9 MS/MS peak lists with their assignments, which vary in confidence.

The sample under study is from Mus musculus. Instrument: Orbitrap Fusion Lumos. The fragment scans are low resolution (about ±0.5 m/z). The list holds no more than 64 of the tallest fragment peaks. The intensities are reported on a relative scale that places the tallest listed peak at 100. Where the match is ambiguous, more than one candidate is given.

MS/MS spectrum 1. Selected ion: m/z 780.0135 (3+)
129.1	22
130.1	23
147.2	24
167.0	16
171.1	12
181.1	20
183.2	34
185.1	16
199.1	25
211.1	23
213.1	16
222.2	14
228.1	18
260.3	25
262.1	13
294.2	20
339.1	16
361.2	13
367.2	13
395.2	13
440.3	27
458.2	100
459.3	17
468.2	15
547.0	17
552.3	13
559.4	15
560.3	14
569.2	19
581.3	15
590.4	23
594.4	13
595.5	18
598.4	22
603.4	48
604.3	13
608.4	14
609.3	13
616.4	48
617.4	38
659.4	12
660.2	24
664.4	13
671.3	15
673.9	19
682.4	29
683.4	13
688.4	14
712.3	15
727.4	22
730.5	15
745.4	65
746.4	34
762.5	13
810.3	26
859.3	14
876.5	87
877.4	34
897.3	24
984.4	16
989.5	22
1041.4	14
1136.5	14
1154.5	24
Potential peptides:
* LNDSDHQSSTS[+79.9663]PLMEGTPTIK (prob. 0.70)
* LNDSDHQSST[+79.9663]SPLMEGTPTIK (prob. 0.20)
* LNDSDHQSS[+79.9663]TSPLMEGTPTIK (prob. 0.05)
The peaks do not settle the modification site.
Explained peaks, assuming the first:
129.1: y1-H2O
130.1: y1-NH3
147.2: y1
181.1: y3²⁺
211.1: b2-NH3
228.1: b2
260.3: y2
361.2: y3
440.3: y4-H2O
458.2: y4
459.3: y4 M+1
559.4: y5
598.4: y6-H2O
616.4: y6
682.4: b6
683.4: b6 M+1
727.4: y7-H2O
745.4: y7
746.4: y7 M+1
810.3: b7
876.5: y8
877.4: y8 M+1
897.3: b8
984.4: b9
989.5: y9

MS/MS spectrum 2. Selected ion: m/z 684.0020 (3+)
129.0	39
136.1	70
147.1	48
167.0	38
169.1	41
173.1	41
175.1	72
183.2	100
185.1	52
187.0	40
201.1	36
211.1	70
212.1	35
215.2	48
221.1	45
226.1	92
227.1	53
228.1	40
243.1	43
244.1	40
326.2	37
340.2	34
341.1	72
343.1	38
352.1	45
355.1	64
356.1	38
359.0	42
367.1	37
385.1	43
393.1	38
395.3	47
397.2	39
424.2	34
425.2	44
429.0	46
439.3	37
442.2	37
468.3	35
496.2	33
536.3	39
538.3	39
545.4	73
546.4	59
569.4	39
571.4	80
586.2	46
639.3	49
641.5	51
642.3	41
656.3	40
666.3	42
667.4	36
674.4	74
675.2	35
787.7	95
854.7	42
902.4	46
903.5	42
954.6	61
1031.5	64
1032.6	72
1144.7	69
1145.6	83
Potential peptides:
* AS[+79.9663]LSDLTHLEDIEGLTVR at M+1 (prob. 0.60)
* ASLS[+79.9663]DLTHLEDIEGLTVR at M+1 (prob. 0.35)
The peaks do not settle the modification site.
Explained peaks, assuming the first:
175.1: y1
211.1: a2
352.1: b3
439.3: b4
545.4: y5
641.5: y11²⁺
674.4: y6
675.2: y6 M+1
787.7: y7
902.4: y8
1031.5: y9
1144.7: y10

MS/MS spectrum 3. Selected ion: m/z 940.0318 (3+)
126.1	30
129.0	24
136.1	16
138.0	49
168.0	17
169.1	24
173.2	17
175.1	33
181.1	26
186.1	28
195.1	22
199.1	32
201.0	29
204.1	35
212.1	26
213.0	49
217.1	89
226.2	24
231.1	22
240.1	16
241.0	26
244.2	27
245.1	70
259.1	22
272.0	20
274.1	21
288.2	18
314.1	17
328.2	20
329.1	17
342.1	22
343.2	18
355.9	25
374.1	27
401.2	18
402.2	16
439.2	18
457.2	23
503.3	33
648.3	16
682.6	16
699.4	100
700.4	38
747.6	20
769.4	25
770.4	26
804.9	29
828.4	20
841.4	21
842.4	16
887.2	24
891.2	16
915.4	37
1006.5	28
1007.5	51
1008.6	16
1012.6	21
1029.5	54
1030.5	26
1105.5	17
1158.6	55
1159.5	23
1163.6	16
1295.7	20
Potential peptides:
* DEETEESEYDS[+79.9663]EHENSEPVTNIR (prob. 0.85)
* DEETEES[+79.9663]EYDSEHENSEPVTNIR (prob. 0.10)
The peaks do not settle the modification site.
Molecular formula: C110H165N30O55P
Explained peaks, assuming the first:
136.1: imm(Y)
175.1: y1
217.1: a2
245.1: b2
288.2: y2
374.1: b3
402.2: y3
457.2: b4-H2O
503.3: y4
648.3: y11²⁺
699.4: y6
700.4: y6 M+1
747.6: y13-H3PO4²⁺
804.9: y14-H3PO4²⁺
828.4: y7
915.4: y8
1029.5: y9
1030.5: y9 M+1
1158.6: y10
1159.5: y10 M+1
1163.6: y19-H2O²⁺
1295.7: y11

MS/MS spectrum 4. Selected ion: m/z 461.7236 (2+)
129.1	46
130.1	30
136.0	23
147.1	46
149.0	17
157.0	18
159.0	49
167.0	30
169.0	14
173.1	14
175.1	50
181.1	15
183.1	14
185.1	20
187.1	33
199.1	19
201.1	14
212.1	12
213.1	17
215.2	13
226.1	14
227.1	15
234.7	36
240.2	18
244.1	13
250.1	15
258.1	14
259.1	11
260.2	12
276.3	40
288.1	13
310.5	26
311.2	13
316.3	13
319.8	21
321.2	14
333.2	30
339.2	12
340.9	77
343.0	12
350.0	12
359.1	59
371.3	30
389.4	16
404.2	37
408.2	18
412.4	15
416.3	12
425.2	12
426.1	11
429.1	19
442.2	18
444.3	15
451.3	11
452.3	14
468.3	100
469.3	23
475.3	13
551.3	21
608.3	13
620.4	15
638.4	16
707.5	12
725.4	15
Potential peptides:
* VSST[+79.9663]PPVR (prob. 0.70)
* VSS[+79.9663]TPPVR (prob. 0.25)
The peaks do not settle the modification site.
Explained peaks, assuming the first:
157.0: y1-H2O
159.0: a2
169.0: b2-H2O
175.1: y1
187.1: b2
234.7: y4²⁺
371.3: y3
468.3: y4
469.3: y4 M+1
551.3: b6-H3PO4 or y5-H3PO4
638.4: y6-H3PO4
725.4: y7-H3PO4

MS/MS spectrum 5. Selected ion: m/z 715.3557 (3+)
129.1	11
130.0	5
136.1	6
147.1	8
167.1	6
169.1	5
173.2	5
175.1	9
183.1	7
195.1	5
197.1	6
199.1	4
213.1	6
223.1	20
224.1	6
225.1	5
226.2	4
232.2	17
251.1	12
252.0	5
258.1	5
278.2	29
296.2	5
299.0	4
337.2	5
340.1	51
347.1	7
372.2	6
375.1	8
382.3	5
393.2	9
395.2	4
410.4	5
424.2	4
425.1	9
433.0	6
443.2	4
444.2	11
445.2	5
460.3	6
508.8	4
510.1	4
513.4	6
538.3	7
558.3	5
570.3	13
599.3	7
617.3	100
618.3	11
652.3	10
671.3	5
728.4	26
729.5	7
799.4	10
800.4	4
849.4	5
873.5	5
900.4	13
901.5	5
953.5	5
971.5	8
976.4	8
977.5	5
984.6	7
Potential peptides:
* AS[+79.9663]PAGTAGGPVAGVATAGTGPVAAR (prob. 0.80)
* ASPAGT[+79.9663]AGGPVAGVATAGTGPVAAR (prob. 0.20)
The peaks do not settle the modification site.
Explained peaks, assuming the first:
175.1: y1
460.3: b12-H3PO4²⁺
513.4: y5
570.3: y6
652.3: b9-H3PO4
671.3: y7
728.4: y8
729.5: y8 M+1
799.4: y9
800.4: y9 M+1
900.4: y10
901.5: y10 M+1
971.5: y11

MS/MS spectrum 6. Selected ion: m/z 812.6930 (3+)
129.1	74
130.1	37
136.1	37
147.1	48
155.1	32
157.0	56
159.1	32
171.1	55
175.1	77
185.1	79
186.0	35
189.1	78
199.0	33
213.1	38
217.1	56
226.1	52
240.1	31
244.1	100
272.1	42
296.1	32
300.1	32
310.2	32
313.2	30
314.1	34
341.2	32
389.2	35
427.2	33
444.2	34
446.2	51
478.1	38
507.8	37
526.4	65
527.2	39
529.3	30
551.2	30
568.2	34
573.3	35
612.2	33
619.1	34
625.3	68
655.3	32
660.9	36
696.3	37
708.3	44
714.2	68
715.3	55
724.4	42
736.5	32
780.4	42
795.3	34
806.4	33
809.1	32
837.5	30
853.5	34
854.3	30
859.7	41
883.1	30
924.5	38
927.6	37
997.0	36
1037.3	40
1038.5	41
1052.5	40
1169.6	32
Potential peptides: no reliable match

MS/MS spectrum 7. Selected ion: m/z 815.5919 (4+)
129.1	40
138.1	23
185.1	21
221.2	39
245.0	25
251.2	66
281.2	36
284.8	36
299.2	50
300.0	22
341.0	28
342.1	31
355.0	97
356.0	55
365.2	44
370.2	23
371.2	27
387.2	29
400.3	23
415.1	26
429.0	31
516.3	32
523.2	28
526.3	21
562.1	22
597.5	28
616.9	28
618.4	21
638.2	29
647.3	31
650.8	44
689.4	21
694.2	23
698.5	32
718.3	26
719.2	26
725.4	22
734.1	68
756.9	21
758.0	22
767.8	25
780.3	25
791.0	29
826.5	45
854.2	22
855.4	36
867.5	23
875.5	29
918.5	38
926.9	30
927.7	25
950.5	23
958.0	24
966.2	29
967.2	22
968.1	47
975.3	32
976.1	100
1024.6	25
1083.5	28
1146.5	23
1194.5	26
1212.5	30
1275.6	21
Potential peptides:
* IHNGTDSENDEPSNANASDS[+79.9663]ESEELHRPK (prob. 0.50)
* IHNGTDSENDEPSNANASDSES[+79.9663]EELHRPK (prob. 0.25)
* IHNGTDSENDEPSNANAS[+79.9663]DSESEELHRPK (prob. 0.20)
The peaks do not settle the modification site.
Explained peaks, assuming the first:
129.1: y1-H2O
251.2: b2
365.2: b3
400.3: y3
523.2: b5
597.5: y10-H3PO4²⁺
638.2: b6
725.4: b7
734.1: y13-H3PO4²⁺
826.5: y15-H3PO4²⁺
854.2: b8
918.5: b18-H2O²⁺
950.5: b9-H2O
976.1: y17²⁺
1024.6: y18²⁺
1083.5: b10
1146.5: y20²⁺
1194.5: b11-H2O or y21-H2O²⁺
1212.5: b11

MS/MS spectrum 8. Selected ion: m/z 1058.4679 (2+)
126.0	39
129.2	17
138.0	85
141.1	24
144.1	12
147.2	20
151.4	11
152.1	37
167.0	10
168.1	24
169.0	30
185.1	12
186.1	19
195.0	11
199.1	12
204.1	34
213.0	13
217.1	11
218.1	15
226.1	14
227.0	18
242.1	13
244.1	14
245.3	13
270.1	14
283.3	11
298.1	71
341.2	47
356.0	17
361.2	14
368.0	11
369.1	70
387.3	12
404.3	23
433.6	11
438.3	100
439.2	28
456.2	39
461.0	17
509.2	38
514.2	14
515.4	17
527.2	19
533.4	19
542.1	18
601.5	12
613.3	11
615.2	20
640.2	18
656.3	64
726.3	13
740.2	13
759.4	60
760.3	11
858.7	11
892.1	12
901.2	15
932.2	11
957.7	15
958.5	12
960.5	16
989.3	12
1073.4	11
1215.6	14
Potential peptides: no confident match

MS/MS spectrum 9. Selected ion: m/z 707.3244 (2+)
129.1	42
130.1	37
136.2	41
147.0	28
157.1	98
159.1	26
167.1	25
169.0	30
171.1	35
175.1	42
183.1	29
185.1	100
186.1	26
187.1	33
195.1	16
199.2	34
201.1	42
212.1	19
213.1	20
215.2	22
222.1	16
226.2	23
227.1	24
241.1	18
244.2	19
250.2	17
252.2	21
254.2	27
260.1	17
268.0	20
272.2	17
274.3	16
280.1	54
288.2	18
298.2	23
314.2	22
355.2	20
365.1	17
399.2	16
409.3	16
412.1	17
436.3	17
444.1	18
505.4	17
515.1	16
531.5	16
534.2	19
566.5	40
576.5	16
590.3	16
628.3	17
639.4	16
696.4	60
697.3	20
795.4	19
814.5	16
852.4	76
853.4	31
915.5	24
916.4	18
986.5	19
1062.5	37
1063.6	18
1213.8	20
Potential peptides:
* SPS[+79.9663]PLGVGSETFR (prob. 0.95)
Molecular formula: C58H93N16O23P
Explained peaks:
157.1: a2
167.1: b2-H2O
175.1: y1
185.1: b2
254.2: b3-H3PO4
534.2: a5 or y4-H2O
566.5: y11-H3PO4²⁺
639.4: y5
696.4: y6
697.3: y6 M+1
795.4: y7
852.4: y8
853.4: y8 M+1
1062.5: y10
1063.6: y10 M+1